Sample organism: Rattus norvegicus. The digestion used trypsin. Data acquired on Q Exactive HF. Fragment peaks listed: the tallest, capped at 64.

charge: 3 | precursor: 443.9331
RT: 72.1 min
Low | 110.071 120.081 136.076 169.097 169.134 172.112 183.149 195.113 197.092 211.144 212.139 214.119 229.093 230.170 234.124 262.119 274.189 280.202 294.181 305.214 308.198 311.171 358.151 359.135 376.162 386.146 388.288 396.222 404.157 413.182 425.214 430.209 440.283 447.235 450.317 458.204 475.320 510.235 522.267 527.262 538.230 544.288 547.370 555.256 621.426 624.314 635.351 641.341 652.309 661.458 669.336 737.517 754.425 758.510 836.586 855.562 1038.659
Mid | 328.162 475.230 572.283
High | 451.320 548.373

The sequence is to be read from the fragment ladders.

The 3+ precursor ion, m/z 443.9331, has neutral mass 1328.777 Da.

In the y series, reading runs from the C-terminus and begins at water plus a proton (19.018):
y1 451.320: +432.302 = K(+304.21)
y2 548.373: +97.053 = P
y3 661.458: +113.085 = L/I
y4 758.510: +97.052 = P
y5 855.562: +97.052 = P
Between the last y ion and the whole peptide (MH+): 474.22 = an unassigned stretch

b series, read from the N-terminus, beginning at a proton (1.007):
b2 214.119: +213.112 = maybe G + R, or N + V; order not shown
b3 328.162: +114.043 = N
b4 475.230: +147.068 = F
b5 572.283: +97.053 = P
b6 669.336: +97.053 = P
Beyond the last b ion, up to the whole peptide (MH+, less water): 642.44 = an unassigned stretch

These steps get as far as [213.112]NFPPLPK(tmtpro), leaving the gaps open. L = Leu or Ile.

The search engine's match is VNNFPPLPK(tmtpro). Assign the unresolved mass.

Gap 213.112 -> VN (213.111)
Total: 1328.778 Da calculated, 1328.777 Da from the precursor.

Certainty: firm
Fragment ions: 451.320 -> y1, 548.373 -> y2, 661.458 -> y3, 758.510 -> y4, 855.562 -> y5, 214.119 -> b2, 328.162 -> b3, 475.230 -> b4, 572.283 -> b5, 669.336 -> b6, 197.092 -> b2-NH3, 458.204 -> b4-NH3, 555.256 -> b5-NH3, 652.309 -> b6-NH3, 447.235 -> a4, 544.288 -> a5, 641.341 -> a6, 183.149 -> int(PL-CO), 195.113 -> int(PP), 211.144 -> int(PL), 229.093 -> int(NN), 234.124 -> int(NF-CO), 262.119 -> int(NF), 308.198 -> int(PPL), 376.162 -> int(NNF), 120.081 -> imm F, 305.214 -> tag ion